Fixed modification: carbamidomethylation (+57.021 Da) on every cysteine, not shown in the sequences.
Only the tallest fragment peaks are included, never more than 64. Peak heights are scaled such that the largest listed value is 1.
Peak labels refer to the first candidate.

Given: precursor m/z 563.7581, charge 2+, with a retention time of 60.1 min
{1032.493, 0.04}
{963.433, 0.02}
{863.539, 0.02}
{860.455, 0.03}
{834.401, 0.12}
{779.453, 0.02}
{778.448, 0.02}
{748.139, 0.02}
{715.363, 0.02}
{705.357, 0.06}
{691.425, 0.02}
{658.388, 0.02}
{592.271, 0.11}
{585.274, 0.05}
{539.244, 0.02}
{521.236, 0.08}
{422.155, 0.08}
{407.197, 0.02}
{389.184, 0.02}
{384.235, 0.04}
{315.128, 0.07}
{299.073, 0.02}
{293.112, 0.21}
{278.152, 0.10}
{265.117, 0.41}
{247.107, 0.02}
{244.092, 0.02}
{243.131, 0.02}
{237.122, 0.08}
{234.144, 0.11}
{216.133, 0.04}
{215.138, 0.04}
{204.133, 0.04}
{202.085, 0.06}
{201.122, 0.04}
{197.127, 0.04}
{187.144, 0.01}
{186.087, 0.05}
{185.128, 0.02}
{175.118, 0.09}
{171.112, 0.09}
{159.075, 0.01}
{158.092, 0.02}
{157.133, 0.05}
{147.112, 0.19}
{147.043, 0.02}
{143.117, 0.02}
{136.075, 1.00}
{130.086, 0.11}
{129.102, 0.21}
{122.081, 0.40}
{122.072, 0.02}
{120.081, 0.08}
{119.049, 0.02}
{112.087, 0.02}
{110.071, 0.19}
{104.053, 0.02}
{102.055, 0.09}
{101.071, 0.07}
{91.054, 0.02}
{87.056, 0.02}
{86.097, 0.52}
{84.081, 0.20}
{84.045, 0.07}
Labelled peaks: nothing assigned
Best match: unidentified
Measured neutral mass: 1125.502 Da

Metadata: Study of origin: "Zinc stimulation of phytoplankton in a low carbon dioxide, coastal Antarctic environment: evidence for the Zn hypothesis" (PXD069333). Shipboard incubation experiments with natural coastal Antarctic phytoplankton communities tested whether zinc, iron and vitamin B12 limit growth. Seawater was amended with iron, zinc, B12, combinations, or the iron chelator desferrioxamine B, and the biomass was analysed by metaproteomics to detect zinc and iron stress proteins. Biomass on GFF filters; SDS extraction with 95 °C heating, reduction, alkylation, trypsin digestion; 2 µg injected on UltiMate 3000 RSLCnano with online two-dimensional active modulation, Orbitrap Fusion DDA, 240 min; some runs repeated with high AGC target. Conditions of this sample: organism: marine phytoplankton community (marine metagenome); material: seawater particulate biomass on GFF filter; setting: coastal Antarctic surface ocean, shipboard incubation. The proteins were cleaved with trypsin. MS instrument: Orbitrap Fusion.